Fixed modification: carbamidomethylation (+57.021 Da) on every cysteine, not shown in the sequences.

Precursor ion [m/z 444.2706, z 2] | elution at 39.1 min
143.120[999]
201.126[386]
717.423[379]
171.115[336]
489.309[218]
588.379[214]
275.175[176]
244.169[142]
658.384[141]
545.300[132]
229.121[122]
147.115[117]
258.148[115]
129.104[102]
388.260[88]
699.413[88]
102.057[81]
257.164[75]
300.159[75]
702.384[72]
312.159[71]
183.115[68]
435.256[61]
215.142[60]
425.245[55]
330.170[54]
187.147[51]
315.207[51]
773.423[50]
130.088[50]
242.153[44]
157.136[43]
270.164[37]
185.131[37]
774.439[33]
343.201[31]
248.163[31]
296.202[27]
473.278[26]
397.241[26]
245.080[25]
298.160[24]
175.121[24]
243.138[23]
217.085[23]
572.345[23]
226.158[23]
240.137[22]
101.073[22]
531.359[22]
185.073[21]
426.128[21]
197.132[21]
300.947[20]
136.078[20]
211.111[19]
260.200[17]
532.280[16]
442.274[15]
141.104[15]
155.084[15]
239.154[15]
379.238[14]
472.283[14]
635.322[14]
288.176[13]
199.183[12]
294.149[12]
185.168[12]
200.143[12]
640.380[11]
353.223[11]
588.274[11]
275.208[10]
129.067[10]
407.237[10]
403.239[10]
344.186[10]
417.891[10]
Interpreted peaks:
143.120  a2
201.126  internal VT
717.423  y6
171.115  b2
489.309  y4
588.379  y5
275.175  y2
229.121  internal EV
147.115  y1
258.148  y2-NH3
129.104  y1-H2O
388.260  y3
699.413  y6-H2O
102.057  immonium E
257.164  y2-H2O
300.159  b3
312.159  internal EVT-H2O
183.115  internal VT-H2O
215.142  internal TI
330.170  internal EVT
187.147  internal TI-CO
130.088  y1-NH3
242.153  internal IQ
343.201  internal TIQ
243.138  internal LE
101.073  immonium Q
197.132  internal TI-H2O
211.111  internal EV-H2O
442.274  internal VTIQ
472.283  y4-NH3
Shortlist:
1. GLEVTIQK (prob. 0.99)
Formula: C39H70N10O13 | Calculated mass: 886.5124 Da | Error: +16.1 ppm | Bonds covered: 6 of 7 | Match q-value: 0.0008 | Protein match: CTP synthase (pyrG, A0AAW9JQY5) | Protein's organism: Carnobacterium maltaromaticum | Observed mass: 886.527 Da

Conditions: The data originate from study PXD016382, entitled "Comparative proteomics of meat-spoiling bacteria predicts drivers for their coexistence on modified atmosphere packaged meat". Sample conditions: material: bacterial cells; medium: meat simulation medium; time: exponential growth phase. The peptides result from digestion with trypsin. The spectra come from Q Exactive HF-X, and fragmentation was by HCD.